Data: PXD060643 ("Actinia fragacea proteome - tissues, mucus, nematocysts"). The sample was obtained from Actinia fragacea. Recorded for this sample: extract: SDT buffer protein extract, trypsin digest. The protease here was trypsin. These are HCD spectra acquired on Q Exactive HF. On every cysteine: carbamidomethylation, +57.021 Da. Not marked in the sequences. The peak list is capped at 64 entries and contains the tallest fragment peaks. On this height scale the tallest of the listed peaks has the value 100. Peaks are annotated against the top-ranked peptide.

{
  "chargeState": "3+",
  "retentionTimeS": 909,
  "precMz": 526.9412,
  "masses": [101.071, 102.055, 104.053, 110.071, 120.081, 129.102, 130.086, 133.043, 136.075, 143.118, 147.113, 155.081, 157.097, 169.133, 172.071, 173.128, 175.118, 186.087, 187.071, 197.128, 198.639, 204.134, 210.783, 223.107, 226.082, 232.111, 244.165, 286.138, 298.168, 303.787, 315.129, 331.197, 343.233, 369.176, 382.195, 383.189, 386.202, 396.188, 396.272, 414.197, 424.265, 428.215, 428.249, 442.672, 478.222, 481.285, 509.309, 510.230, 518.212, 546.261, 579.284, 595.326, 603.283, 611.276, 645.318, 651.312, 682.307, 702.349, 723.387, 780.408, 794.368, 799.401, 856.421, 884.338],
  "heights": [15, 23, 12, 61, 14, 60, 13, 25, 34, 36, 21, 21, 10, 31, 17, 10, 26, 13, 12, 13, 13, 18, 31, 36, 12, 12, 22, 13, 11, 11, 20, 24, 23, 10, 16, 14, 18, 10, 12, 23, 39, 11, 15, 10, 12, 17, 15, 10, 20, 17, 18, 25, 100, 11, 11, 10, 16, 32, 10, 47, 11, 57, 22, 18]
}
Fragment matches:
* 175.118 = y_1
* 546.261 = y_5
* 603.283 = y_6
* 702.349 = y_7
* 799.401 = y_8
* 856.421 = y_9
* 424.265 = b_4
* 481.285 = b_5
* 595.326 = b_6
* 298.168 = b_6 2+
* 723.387 = b_7
* 780.408 = b_8
* 382.195 = b_8-NH3 2+
* 396.272 = a_4
* 101.071 = immonium Q
* 102.055 = immonium E
Potential peptides:
* RGPIGNQGPVGANGER [0.99]
Mods: none
Elemental formula: C64H107N25O22
Explained intensity: 34%
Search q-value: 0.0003
Protein match: Collagen alpha-1(I) chain-like (LOC116295430, A0A6P8HUN6)
Protein positions: 1082-1097
Measured neutral mass: 1577.802 Da
Residues the ladder does not order: R1-I4, A12-E15